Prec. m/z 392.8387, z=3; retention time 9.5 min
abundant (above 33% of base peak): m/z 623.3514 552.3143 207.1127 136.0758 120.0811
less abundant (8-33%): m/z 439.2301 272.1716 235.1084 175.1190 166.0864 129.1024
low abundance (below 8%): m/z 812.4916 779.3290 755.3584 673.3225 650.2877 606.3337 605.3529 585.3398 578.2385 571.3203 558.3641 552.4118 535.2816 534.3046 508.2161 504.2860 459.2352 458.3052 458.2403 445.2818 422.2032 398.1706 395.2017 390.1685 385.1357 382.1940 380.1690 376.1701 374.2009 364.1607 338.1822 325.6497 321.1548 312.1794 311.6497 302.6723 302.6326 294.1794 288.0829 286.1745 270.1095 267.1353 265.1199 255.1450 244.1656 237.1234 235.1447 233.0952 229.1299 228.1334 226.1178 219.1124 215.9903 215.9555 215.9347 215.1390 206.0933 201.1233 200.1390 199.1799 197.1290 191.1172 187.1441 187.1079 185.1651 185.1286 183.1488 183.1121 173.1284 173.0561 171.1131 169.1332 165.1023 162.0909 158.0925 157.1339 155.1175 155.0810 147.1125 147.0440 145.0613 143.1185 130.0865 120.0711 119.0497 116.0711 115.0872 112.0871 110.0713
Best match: DGDKPHEMTF (secure, 98%)
Elemental formula: C50H73N13O18S | Error: +2.2 ppm | Bonds covered: 6 of 9 | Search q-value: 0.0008 | Stretches of unproven order: D1-G2, K4-H6
Assigned peaks: 120.0811 F immonium, 166.0864 y1+, 390.1685 b7++, 110.0713 H immonium, 650.2877 b6+, 173.0561 b2+, 325.6497 b6++, 145.0613 a2+, 380.1690 y3-H2O+, 779.3290 b7+, 398.1706 y3+, 267.1353 y2+, 288.0829 b3+

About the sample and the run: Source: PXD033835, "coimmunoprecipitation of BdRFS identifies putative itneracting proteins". organism=Brachypodium distachyon. Sample details: material: leaf; health: healthy; extract: co-immunoprecipitation eluate, in-gel trypsin digest. Protease used: trypsin. Fragmentation by HCD; spectra measured on Q Exactive HF.